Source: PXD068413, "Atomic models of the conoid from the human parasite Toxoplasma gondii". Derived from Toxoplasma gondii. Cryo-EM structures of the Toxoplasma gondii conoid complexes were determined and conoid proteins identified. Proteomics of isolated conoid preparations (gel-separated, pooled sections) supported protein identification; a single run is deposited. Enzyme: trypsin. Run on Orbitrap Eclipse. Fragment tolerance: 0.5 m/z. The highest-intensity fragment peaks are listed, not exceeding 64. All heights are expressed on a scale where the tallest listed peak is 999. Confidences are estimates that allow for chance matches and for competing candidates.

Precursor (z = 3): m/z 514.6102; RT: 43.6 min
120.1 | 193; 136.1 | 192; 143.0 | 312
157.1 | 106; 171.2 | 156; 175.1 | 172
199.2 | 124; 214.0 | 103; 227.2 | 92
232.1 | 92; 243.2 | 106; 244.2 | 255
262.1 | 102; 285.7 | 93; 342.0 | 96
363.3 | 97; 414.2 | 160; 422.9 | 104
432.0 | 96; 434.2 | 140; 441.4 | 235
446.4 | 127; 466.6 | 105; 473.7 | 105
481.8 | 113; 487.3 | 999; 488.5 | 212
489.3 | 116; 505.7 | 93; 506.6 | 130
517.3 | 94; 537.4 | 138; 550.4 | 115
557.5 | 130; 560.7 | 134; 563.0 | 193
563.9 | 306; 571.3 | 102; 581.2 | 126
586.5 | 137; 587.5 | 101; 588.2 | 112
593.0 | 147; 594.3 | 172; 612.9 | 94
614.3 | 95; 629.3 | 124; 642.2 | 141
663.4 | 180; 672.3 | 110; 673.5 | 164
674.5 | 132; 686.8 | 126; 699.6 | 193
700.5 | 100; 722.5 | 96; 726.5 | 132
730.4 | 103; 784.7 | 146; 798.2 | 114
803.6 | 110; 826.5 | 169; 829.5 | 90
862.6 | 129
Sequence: VAFM[+15.9949]NTYLVPSKR (confident)
Modified residues: oxidation on M4 | Mass error: +1.0 ppm | Bond coverage: 7 of 12 | From protein: Transmembrane protein (TGME49_212300, S8G5E3) | Taxon: Toxoplasma gondii | Neutral mass: 1540.809 Da | Residues the ladder does not order: V1-A2, M4-T6, P10-K12
Fragment ions:
120.1 F immonium
136.1 Y immonium
143.0 a2
157.1 y1-H2O
171.2 b2
175.1 y1
432.0 y7++
487.3 y4
488.5 y4 iso1
586.5 y5
612.9 y10++
699.6 y6
700.5 y6 iso1
862.6 y7